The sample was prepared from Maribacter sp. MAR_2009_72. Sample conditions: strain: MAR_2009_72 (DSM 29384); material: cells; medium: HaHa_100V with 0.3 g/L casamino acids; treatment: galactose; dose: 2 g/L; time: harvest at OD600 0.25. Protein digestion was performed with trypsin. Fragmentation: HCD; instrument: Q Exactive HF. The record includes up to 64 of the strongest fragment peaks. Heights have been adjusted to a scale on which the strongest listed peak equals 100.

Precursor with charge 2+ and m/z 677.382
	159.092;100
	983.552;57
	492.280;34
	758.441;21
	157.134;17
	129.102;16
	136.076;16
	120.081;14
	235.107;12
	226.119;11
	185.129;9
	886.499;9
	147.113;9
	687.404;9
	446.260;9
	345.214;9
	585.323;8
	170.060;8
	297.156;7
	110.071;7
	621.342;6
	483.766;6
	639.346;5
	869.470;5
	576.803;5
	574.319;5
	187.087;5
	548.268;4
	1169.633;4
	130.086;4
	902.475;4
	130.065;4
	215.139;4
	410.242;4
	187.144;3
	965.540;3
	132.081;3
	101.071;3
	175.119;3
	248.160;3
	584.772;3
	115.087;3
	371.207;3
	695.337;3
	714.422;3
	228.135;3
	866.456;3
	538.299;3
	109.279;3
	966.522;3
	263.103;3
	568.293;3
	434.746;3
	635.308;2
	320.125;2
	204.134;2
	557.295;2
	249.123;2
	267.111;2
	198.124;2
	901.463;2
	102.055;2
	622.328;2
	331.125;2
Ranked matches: {"AIWPQALQTPTK": "high"}
Formula: C63H100N16O17
Calculated monoisotopic mass: 1352.7452 Da
Explained intensity: 74%
Cleavages seen: 10 of 11
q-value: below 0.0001
Measured neutral mass: 1352.749 Da
Identified fragments: y1 147.11 | y2 248.16 | y3 345.21 | y4 446.26 | y5 574.32 | y6 687.40 | y7 758.44 | y8 886.50 | y9 983.55 | y9^2+ 492.28 | y10 1169.63 | y10^2+ 585.32 | b2 185.13 | b3 371.21 | y1-18 129.10 | y1-17 130.09 | y5-17 557.30 | y8-17 869.47 | y8-18^2+ 434.75 | y9-18 965.54 | y9-17 966.52 | y9-17^2+ 483.77 | y10-17^2+ 576.80 | a2 157.13 | PQ-28 internal 198.12 | PQ internal 226.12 | PQA internal 297.16 | PQAL internal 410.24 | PQALQ internal 538.30 | PQALQT internal 639.35 | Q immonium 101.07 | W immonium 159.09